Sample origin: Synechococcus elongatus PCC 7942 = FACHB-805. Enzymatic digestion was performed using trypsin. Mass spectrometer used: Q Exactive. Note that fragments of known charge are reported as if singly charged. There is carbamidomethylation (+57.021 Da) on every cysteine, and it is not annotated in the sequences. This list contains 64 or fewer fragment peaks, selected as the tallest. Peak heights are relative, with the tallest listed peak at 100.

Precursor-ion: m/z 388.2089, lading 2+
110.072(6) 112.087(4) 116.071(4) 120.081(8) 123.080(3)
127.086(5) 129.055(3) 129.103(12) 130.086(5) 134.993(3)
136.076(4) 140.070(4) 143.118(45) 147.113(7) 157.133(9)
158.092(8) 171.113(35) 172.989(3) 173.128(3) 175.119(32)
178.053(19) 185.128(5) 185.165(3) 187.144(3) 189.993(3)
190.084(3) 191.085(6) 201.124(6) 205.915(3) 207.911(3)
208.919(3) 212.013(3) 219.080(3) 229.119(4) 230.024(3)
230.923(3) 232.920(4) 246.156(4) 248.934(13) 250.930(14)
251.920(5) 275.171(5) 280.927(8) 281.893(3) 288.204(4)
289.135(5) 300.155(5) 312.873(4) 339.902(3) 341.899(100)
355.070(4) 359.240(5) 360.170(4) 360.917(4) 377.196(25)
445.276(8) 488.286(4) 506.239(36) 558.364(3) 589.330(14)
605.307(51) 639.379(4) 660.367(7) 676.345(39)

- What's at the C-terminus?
  Arginine, R.

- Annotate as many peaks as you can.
  175.12 (y1 +R), 377.20 (y3 +AM), 506.24 (y4 +E), 605.31 (y5 +V), 676.35 (y6 +A), 171.11 (b2 +VA), 158.09 (y1-NH3), 289.14 (y2-NH3), 360.17 (y3-NH3), 143.12 (a2), 201.12 (internal-VE-CO), 229.12 (internal-VE), 300.16 (internal-AVE), 112.09 (Imm-R-NH3)

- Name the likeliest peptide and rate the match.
  VAVEAMR
Reliability: very high

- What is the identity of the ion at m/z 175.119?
  m/z 175.119, ion y1, the last residue (R), charge 1+.

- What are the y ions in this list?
  y1, y3, y4, y5 and y6.

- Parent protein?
  D-fructose 1,6-bisphosphatase class 2/sedoheptulose 1,7-bisphosphatase (Synpcc7942_0505, Q31QY2), residues 35 to 41.

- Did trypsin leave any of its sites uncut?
  No, none.